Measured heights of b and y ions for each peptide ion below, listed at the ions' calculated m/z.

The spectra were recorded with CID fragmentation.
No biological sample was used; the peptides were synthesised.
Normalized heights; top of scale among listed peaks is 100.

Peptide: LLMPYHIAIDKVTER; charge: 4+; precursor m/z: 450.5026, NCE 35
227.175	6	b2
394.559	2	y10^3
481.265	24	y12^3
524.945	100	y13^3
562.640	8	y14^3
721.394	3	y12^2

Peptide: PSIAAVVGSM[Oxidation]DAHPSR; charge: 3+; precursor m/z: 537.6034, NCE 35
175.119	3	y1
185.092	10	b2
248.635	2	y4^2
262.151	1	y2
284.154	5	y5^2
298.176	11	b3
341.667	10	y6^2
359.204	50	y3
369.213	14	b4
415.185	5	y7^2
440.250	14	b5
458.701	16	y8^2
487.211	71	y9^2
496.263	16	y4
567.300	7	y5
586.280	62	y11^2
621.798	51	y12^2
626.803	8	b13^2
638.387	12	b7
657.317	100	y13^2
682.327	15	y6
695.409	3	b8
713.859	85	y14^2
718.846	3	b15^2
757.375	52	y15^2
829.362	2	y7
916.394	2	y8
973.416	9	y9
1044.503	2	b11
1072.484	3	y10

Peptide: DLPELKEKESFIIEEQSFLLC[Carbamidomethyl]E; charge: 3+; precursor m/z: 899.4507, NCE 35
308.091	12	y2
413.221	1	b7^2
421.175	7	y3
455.214	1	b4
534.259	5	y4
541.790	2	b9^2
568.298	5	b5
585.306	3	b10^2
658.840	5	b11^2
681.328	6	y5
696.393	3	b6
715.382	16	b12^2
768.360	12	y6
771.924	33	b13^2
825.435	18	b7
836.446	19	b14^2
936.458	3	y15^2
953.530	3	b8
964.996	14	b16^2
1000.980	3	y16^2
1008.512	12	b17^2
1025.461	13	y8
1065.027	4	y17^2
1082.573	29	b9
1121.569	4	y18^2
1138.589	50	b19^2
1154.503	18	y9
1169.605	3	b10
1186.091	5	y19^2
1195.130	100	b20^2
1234.617	16	y20^2
1267.588	9	y10
1275.146	18	b21^2
1316.673	1	b11
1380.672	2	y11

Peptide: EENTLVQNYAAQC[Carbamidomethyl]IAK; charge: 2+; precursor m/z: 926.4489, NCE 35
331.234	2	y3
373.135	2	b3
474.183	3	b4
491.265	22	y4
587.267	10	b5
619.323	16	y5
686.336	12	b6
690.360	35	y6
740.385	2	y13^2
761.397	40	y7
797.406	13	y14^2
814.394	5	b7
1038.504	46	y9
1091.500	9	b9
1162.537	8	b10
1166.562	100	y10
1233.575	5	b11
1265.631	75	y11
1361.633	11	b12
1378.715	9	y12
1479.762	3	y13
1521.664	2	b13
1634.748	4	b14
1705.785	3	b15

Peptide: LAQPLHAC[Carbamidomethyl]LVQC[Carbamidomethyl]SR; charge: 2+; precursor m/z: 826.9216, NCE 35
313.187	2	b3
422.182	5	y3
523.324	3	b5
550.240	13	y4
565.763	25	y9^2
622.305	2	y10^2
649.309	10	y5
660.383	9	b6
670.832	100	y11^2
731.420	9	b7
734.861	3	y12^2
762.393	8	y6
770.380	7	y13^2
891.451	3	b8
922.423	31	y7
993.460	46	y8
1004.535	4	b9
1103.603	9	b10
1130.519	35	y9
1231.662	4	b11
1243.603	5	y10
1340.656	35	y11

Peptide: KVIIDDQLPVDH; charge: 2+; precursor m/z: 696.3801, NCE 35
228.171	6	b2
271.104	19	y2
341.255	12	b3
342.700	1	b6^2
370.172	3	y3
406.729	2	b7^2
412.201	1	y7^2
454.339	19	b4
467.225	100	y4
469.714	3	y8^2
511.798	3	b9^2
526.256	3	y9^2
561.332	4	b10^2
569.366	29	b5
580.309	14	y5
582.798	10	y10^2
618.845	4	b11^2
632.333	10	y11^2
684.393	52	b6
708.367	12	y6
812.451	10	b7
823.394	57	y7
925.535	94	b8
938.421	56	y8
1022.588	4	b9
1051.505	49	y9
1121.656	24	b10
1164.589	56	y10
1236.683	55	b11
1263.658	25	y11

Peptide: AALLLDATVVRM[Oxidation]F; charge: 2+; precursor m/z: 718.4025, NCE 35
256.166	4	b3
313.122	23	y2
369.250	7	b4
469.223	57	y3
482.334	12	b5
534.281	2	y9^2
562.345	22	b11^2
568.291	64	y4
590.823	4	y10^2
597.361	9	b6
635.863	100	b12^2
647.365	6	y11^2
667.360	18	y5
668.398	31	b7
682.884	4	y12^2
768.407	22	y6
769.445	19	b8
839.444	13	y7
868.514	22	b9
954.471	27	y8
967.582	44	b10
1067.555	13	y9
1123.683	78	b11
1180.639	2	y10
1270.719	2	b12

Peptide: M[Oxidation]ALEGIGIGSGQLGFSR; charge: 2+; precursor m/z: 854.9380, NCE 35
262.151	3	y2
332.164	7	b3
409.219	4	y3
454.733	2	y9^2
461.206	7	b4
466.241	15	y4
518.228	4	b5
539.786	2	y11^2
579.325	13	y5
596.328	2	y12^2
624.838	4	y13^2
631.312	19	b6
688.333	11	b7
689.360	5	y14^2
707.383	4	y6
745.902	5	y15^2
764.405	16	y7
801.417	26	b8
908.458	97	y9
945.471	5	b10
1002.492	1	b11
1021.543	18	y10
1078.564	100	y11
1130.551	6	b12
1191.648	8	y12
1243.635	10	b13
1248.670	32	y13
1300.657	3	b14
1377.712	15	y14
1447.725	5	b15
1490.796	2	y15
1534.757	2	b16

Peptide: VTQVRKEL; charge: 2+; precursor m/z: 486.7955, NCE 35
201.123	11	b2
261.145	1	y2
329.182	3	b3
356.727	2	b6^2
386.737	30	y6^2
389.239	6	y3
421.248	68	b7^2
428.250	13	b4
437.261	100	y7^2
545.341	16	y4
584.352	7	b5
644.409	27	y5
712.446	20	b6
772.468	38	y6
841.489	2	b7
873.515	5	y7

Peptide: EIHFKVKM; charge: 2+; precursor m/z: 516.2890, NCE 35
278.153	12	y2
377.222	12	y3
380.193	18	b3
395.226	100	y6^2
441.763	76	b7^2
451.768	29	y7^2
505.317	12	y4
652.385	29	y5
754.425	12	b6
789.444	12	y6
882.520	12	b7